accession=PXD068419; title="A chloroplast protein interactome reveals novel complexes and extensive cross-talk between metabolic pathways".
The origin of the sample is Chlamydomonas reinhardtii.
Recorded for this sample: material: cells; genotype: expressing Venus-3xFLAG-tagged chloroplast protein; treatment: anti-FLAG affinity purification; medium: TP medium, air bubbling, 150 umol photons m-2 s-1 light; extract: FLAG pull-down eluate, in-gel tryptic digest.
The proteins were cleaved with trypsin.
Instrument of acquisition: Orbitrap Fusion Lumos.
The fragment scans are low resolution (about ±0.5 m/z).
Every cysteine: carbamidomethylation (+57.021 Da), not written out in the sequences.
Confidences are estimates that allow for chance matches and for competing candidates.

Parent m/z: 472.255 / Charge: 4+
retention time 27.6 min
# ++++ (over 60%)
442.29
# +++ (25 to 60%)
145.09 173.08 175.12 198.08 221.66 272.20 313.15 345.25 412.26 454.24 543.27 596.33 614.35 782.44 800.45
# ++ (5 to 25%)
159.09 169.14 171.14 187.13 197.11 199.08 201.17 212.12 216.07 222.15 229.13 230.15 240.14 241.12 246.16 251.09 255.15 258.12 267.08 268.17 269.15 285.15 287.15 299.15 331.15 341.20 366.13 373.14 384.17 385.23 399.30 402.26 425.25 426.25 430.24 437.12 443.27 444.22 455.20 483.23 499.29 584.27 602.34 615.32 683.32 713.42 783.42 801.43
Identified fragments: {"y1 +R": 175.12, "y2 +A": 246.16, "y3 +V": 345.25, "y4 +P": 442.29, "y5 +T": 543.27, "y5^2": 272.20, "y6 +A": 614.35, "y7 +V": 713.42, "y8 +S": 800.45, "b2 +TA": 173.08, "b4 +GT": 331.15, "b5 +V": 430.24, "b7 +GD": 602.34, "y2-NH3": 229.13, "y4-NH3": 425.25, "y6-H2O": 596.33, "y8-H2O": 782.44, "b3-H2O": 212.12, "b4-H2O": 313.15, "b5-H2O": 412.26, "b8-H2O": 683.32, "a2": 145.09, "a5": 402.26, "b7-H2O or y13-H2O^2": 584.27, "y4 iso1": 443.27, "y6 iso1": 615.32, "y8 iso1": 801.43}
Interpretation: TAGTVGDVAGSAVSVATPVAR
How sure: 99%
Mods: none; Formula: C79H136N24O29; Monoisotopic mass: 1884.9905 Da; Cleavages seen: 12 of 20; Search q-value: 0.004; Measured neutral mass: 1884.991 Da